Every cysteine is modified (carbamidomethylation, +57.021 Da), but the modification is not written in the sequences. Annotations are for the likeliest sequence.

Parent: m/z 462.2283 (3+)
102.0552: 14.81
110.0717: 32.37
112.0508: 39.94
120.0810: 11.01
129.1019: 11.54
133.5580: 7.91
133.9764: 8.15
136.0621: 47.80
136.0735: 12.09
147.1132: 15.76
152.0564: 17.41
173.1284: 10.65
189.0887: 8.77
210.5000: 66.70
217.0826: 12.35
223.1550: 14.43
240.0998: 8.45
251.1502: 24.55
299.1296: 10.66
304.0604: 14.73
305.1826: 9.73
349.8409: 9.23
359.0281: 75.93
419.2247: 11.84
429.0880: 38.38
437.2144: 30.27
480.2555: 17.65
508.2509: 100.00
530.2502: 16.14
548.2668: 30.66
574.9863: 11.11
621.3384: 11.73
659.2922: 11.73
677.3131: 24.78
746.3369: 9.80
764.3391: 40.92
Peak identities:
- y1 +K, 147.11
- y3 +TG, 305.18
- y4 +N, 419.22
- y5 +E, 548.27
- y6 +E, 677.31
- y7 +S, 764.34
- b2 +HI, 251.15
- b4 +DA, 437.21
- b5 +A, 508.25
- b6 +L, 621.34
- y1-H2O, 129.10
- y5-H2O, 530.25
- y6-H2O, 659.29
- y7-H2O, 746.34
- a2, 223.16
- a5, 480.26
- internal-SE-CO, 189.09
- internal-SE, 217.08
- immonium E, 102.06
- immonium H, 110.07
Peptide: HIDAALSEENTGK [very high, 99%]
Modifications: none; Chemical formula: C57H93N17O23; Calculated monoisotopic mass: 1383.6630 Da; Precursor error: +0.0 ppm; Share of listed intensity explained: 54%; Bond coverage: 9 of 12; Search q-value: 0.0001; Neutral mass: 1383.663 Da; Order not fixed by the main ion series: H1-I2, D3-A4, T11-G12

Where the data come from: Enzyme: trypsin. The instrument in this experiment was Q Exactive HF.